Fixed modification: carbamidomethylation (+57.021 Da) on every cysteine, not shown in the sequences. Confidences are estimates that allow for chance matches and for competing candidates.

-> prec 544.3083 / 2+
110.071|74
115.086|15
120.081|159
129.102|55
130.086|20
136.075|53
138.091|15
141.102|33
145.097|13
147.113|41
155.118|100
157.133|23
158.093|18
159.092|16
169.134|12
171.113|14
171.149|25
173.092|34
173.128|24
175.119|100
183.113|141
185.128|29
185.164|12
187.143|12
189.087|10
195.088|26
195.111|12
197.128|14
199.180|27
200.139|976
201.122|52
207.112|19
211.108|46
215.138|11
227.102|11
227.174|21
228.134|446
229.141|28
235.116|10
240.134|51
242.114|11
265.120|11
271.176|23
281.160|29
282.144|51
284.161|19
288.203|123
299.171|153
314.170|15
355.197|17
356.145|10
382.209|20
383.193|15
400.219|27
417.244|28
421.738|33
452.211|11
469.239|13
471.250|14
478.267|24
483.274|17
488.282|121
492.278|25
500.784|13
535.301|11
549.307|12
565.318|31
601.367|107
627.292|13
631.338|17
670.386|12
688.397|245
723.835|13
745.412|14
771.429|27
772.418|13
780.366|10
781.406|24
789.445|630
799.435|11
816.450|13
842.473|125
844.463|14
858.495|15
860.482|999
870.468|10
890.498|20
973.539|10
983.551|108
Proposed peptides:
1. NLATSLAELR	confident
PTMs: none
Elemental formula: C46H82N14O16
Calculated monoisotopic mass: 1086.6033 Da
Mass error: -1.2 ppm
Intensity explained: 78%
Backbone bonds with an ion: 8 of 9
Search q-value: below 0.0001
Measured neutral mass: 1086.602 Da
What each peak is: 145.097: int. AT-CO | 157.133: int. LA-CO | 158.093: y1-NH3 | 173.092: int. AT | 173.128: int. SL-CO | 175.119: y1 | 183.113: int. SL-H2O | 185.128: int. LA | 189.087: int. TS | 200.139: a2 | 201.122: int. SL | 211.108: b2-NH3 | 228.134: b2 | 271.176: a3 | 281.160: b3-H2O | 282.144: b3-NH3 | 288.203: y2 | 299.171: b3 | 314.170: int. LAE | 382.209: b4-H2O | 383.193: b4-NH3 | 400.219: b4 | 417.244: y3 | 421.738: y8-H2O^2 | 469.239: b5-H2O | 471.250: y4-NH3 | 488.282: y4 | 535.301: precursor-H2O^2 | 601.367: y5 | 670.386: y6-H2O | 688.397: y6 | 771.429: y7-H2O | 772.418: y7-NH3 | 789.445: y7 | 842.473: y8-H2O | 860.482: y8

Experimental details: The study covers Homo sapiens and Mus musculus. The digestion used trypsin. Ion dissociation was performed by HCD.